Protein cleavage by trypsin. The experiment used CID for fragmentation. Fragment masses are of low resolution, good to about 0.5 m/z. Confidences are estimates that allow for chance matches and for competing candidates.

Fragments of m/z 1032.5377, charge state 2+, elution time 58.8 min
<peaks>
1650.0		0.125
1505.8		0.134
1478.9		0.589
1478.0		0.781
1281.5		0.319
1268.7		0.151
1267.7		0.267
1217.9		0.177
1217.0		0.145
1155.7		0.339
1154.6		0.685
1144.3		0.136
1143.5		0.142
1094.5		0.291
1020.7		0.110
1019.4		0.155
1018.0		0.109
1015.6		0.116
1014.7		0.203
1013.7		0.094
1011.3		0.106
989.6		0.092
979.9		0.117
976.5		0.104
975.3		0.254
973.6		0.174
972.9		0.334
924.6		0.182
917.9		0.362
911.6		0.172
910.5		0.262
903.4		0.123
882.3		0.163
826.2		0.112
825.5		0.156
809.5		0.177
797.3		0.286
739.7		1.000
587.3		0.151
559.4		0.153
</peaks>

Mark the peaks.
y4 at 559.4, y6 at 809.5, y7 at 924.6, y9 at 1154.6, y10 at 1267.7, y12 at 1478.0, y12^2 at 739.7, y14 at 1650.0, y14^2 at 825.5, y16^2 at 917.9, y17^2 at 975.3, b6 at 587.3, b9 at 910.5, b14 at 1505.8, b8 or y13^2 at 797.3, b9 isotope at 911.6, y9 isotope at 1155.7, y10 isotope at 1268.7, y12 isotope at 1478.9

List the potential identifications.
DDALGDPLITEDHIWLLK
Confidence: confident, 99%
Alternative assignments: n/a

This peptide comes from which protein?
Phosphoribosylaminoimidazole-succinocarboxamide synthase (purC, P12046), residues 126 to 143.

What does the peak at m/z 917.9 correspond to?
mz=917.9; ion=y16^2; description=the last 16 residues (ALGDPLITEDHIWLLK), charge 2+

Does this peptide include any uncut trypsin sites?
None were missed.